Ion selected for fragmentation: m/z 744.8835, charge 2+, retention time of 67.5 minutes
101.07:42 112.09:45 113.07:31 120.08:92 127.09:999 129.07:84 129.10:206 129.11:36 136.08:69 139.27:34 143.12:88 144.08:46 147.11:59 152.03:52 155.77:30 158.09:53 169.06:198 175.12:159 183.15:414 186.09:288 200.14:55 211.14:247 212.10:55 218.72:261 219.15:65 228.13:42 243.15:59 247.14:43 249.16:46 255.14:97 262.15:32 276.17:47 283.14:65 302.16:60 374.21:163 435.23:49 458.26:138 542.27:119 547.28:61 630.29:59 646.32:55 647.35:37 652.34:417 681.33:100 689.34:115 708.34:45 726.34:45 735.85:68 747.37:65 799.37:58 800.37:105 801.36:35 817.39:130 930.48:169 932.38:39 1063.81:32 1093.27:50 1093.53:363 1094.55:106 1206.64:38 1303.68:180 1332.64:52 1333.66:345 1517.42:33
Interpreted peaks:
y10(2+): 652.34
y8: 1093.53
b2: 186.09
y1-18: 129.10
b2-17: 169.06
y10: 1303.68
y7: 930.48
internal PIY: 374.21
y6: 817.39
y4: 542.27
y5: 689.34
y6-17: 800.37
a3: 255.14
imm F: 120.08
imm Y: 136.08
b3: 283.14
y8(2+): 547.28
y1: 147.11
a2: 158.09
imm Q: 101.07
y9: 1206.64
Top hit: GQPIYIQFSNH(cam)K (fair)
Neutral mass: 1487.752 Da

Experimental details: Organism of origin: Homo sapiens. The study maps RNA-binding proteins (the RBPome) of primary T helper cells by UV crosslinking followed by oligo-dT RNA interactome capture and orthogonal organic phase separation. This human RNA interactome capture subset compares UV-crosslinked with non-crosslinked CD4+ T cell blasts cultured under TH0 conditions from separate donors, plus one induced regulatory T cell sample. Conditions of this sample: material: CD4+ T helper cells (TH0 culture); treatment: UV crosslinking; extract: oligo-dT RNA interactome capture eluate, RNase treated. Protease: trypsin. Acquired on Q Exactive HF with HCD.